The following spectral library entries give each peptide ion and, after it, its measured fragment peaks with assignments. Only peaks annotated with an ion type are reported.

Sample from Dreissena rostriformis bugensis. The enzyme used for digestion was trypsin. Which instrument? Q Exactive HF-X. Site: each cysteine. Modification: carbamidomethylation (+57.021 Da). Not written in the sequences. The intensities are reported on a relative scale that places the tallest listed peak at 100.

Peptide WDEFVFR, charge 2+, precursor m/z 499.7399
120.081 43 imm. F
158.092 9 y1-NH3+
159.092 100 imm. W
175.119 59 y1+
302.114 9 b2+
305.161 18 y2-NH3+
322.187 29 y2+
392.143 13 internal DEF
421.256 30 y3+
568.324 51 y4+
679.360 17 y5-H2O+
697.366 68 y5+
812.394 82 y6+
Assignment confidence: 99%

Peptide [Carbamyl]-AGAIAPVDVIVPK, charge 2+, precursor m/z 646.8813
115.051 4 b1+
129.102 9 y1-H2O+
130.085 4 y1-NH3+
147.112 5 y1+
157.133 4 internal AI-CO
169.133 4 internal PV-CO
172.072 44 b2+
185.128 3 internal AI
197.129 4 internal PV
215.113 12 a3+
242.150 5 internal GAI
243.109 100 b3+
244.166 22 y2+
268.165 3 internal APV
312.155 16 internal PVD
328.187 6 internal DVI
343.236 5 y3+
356.192 39 b4+
411.223 27 internal PVDV
427.235 6 b5+
433.769 5 y8++
524.308 26 internal PVDVI
623.376 18 internal PVDVIV
866.535 26 y8+
937.565 12 y9+
1050.654 4 y10+
Assignment confidence: 90%

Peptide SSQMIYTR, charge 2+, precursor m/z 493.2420
101.072 63 imm. Q
136.076 66 imm. Y
147.077 29 a2+
158.093 13 y1-NH3+
175.073 20 b2+
175.120 70 y1+
259.141 13 y2-NH3+
276.168 17 y2+
303.131 15 b3+
397.205 33 y6-H2O++
422.205 12 y3-NH3+
439.231 75 y3+
552.316 74 y4+
683.357 100 y5+
794.391 26 y6-NH3+
811.416 35 y6+
Assignment confidence: 99%

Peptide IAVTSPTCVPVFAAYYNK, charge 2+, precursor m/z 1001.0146
120.081 14 imm. F
129.102 18 y1-H2O+
136.075 26 imm. Y
157.133 9 a2+
185.128 61 b2+
254.150 12 internal AVT-H2O
272.160 17 internal AVT
284.197 13 b3+
341.128 11 internal PTC-H2O
344.196 11 internal PVF
359.139 12 internal PTC
415.232 9 internal PVFA
454.268 11 b5-H2O+
458.207 20 internal PTCV
486.269 12 internal PVFAA
587.278 17 y4+
649.333 18 internal PVFAAY
658.319 20 y5+
729.351 25 y6+
812.394 11 b8-H2O+
876.419 18 y7+
944.455 9 y17++
1072.543 100 y9+
1171.617 9 y10+
1331.662 9 y11+
1432.705 11 y12+
1529.743 34 y13+
Assignment confidence: 99%

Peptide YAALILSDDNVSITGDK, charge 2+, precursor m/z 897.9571
129.102 32 y1-H2O+
130.086 8 y1-NH3+
136.076 36 imm. Y
147.112 21 y1+
185.128 14 internal AL
207.114 18 a2+
215.139 11 internal IT
235.108 43 b2+
256.166 19 internal AAL
298.211 11 internal ALI
306.144 100 b3+
319.161 8 y3+
369.250 17 internal AALI
391.234 19 a4+
419.228 43 b4+
420.215 30 y4+
504.318 13 a5+
532.311 12 b5+
533.297 10 y5+
620.326 30 y6+
719.400 12 y7+
833.432 12 y8+
948.466 11 y9+
1063.494 10 y10+
1150.517 41 y11+
1263.609 57 y12+
1376.698 14 y13+
Assignment confidence: 99%